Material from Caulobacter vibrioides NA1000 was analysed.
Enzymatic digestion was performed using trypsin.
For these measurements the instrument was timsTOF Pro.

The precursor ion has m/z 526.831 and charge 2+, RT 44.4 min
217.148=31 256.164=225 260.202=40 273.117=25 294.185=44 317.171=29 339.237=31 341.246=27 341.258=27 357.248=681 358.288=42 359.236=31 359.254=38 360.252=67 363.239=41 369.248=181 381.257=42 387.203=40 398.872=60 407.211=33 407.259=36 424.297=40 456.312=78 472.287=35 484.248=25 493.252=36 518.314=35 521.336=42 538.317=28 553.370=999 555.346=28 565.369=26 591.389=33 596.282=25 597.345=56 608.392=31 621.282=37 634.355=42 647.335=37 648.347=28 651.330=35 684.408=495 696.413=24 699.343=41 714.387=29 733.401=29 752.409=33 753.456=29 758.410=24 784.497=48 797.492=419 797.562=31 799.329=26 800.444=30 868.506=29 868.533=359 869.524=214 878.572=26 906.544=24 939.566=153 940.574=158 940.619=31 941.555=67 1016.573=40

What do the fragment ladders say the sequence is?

With a charge of 2+, the precursor at m/z 526.831 amounts to 1051.647 Da as a neutral molecule.

For the y series, read from the C-terminus and start from water plus a proton (19.018):
y? 357.248: +338.230 = an unassigned stretch
y? 456.312: +99.064 = V
y? 553.370: +97.058 = P
y? 684.408: +131.038 = M
y? 797.492: +113.084 = L/I
y? 868.533: +71.041 = A
y? 939.566: +71.033 = A
Interval from the last y ion to the full peptide (MH+): 113.09 = L/I

b fragments, read from the N-terminus, starting with one proton (1.007):
b? 256.164: +255.157 = a gap (could be R + V, in either order)
b? 369.248: +113.084 = L/I
b? 597.345: +228.097 = a gap (could be D + L/I, or E + V, or M + P, or N + N, in either order)
b? 696.413: +99.068 = V
b? 906.544: +210.131 = a gap (could be L/I + P, in either order)
MH+ minus water minus the last b ion: 128.10 = K

Sequence with mass gaps: LAALMPV[210.131 Da]K. Mass does not tell L from I, so L stands for either.

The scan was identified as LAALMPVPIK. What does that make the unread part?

210.131 Da is PI, whose residues add up to 210.137.
Peptide mass: 1051.646 Da (calculated).

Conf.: 99%
Ions assigned: b3 at 256.164, y3-H2O at 339.237, y3 at 357.248, b4 at 369.248, internal AALM at 387.203, y4 at 456.312, parent-NH3++ at 518.314, y5 at 553.370, b6 at 597.345, y6 at 684.408, b7 at 696.413, y7 at 797.492, y8 at 868.533, b9 at 906.544, y9 at 939.566, y9 iso1 at 940.574